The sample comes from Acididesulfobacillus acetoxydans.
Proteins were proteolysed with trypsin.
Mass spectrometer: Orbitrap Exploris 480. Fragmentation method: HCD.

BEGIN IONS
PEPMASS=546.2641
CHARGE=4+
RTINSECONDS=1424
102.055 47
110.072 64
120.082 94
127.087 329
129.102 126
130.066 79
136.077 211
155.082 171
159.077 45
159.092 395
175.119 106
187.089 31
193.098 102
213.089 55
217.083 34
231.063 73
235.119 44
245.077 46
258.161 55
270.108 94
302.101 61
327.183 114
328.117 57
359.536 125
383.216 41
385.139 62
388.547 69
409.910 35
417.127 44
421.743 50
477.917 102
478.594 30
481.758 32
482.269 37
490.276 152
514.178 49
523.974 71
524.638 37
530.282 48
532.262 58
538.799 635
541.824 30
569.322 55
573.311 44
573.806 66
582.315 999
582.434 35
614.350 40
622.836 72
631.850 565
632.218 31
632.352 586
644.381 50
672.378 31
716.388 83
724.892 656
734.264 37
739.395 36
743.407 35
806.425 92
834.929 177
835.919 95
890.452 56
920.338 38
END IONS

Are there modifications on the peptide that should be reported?
Negative.

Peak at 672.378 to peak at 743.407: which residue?
The residue mass of alanine (A) is 71.037, which matches the gap of 71.029.

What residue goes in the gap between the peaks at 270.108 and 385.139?
It works out to 115.031, which fits aspartate (D) (residue mass 115.027).

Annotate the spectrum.
582.315: y10++ | 724.892: y12++ | 538.799: y9++ | 632.352: y11++ 13C | 631.850: y11++ | 159.092: imm W | 127.087: a2 | 136.077: imm Y | 834.929: y14++ | 155.082: b2 | 490.276: y8++ | 359.536: y9+++ | 327.183: y8+++ | 175.119: y1 | 270.108: b3 | 120.082: imm F | 806.425: y13++ | 231.063: int(DD) | 622.836: y11-H2O++ | 388.547: y10+++ | 573.806: y10-NH3++ | 110.072: imm H | 385.139: b4 | 302.101: int(DEG) | 328.117: int(PDD) | 890.452: y15-H2O++ | 213.089: int(PD) | 421.743: y7++ | 514.178: b5 | 530.282: y9-NH3++ | 102.055: imm E | 245.077: int(DE) | 417.127: int(DDEG) | 573.311: y10-H2O++ | 235.119: int(PH) | 920.338: b8 | 734.264: b7 | 743.407: y6 | 217.083: int(DE-CO) | 481.758: y8-NH3++ | 672.378: y5

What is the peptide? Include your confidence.
GPDDEGYWVSPHVAFGHRR
Estimated probability: 99%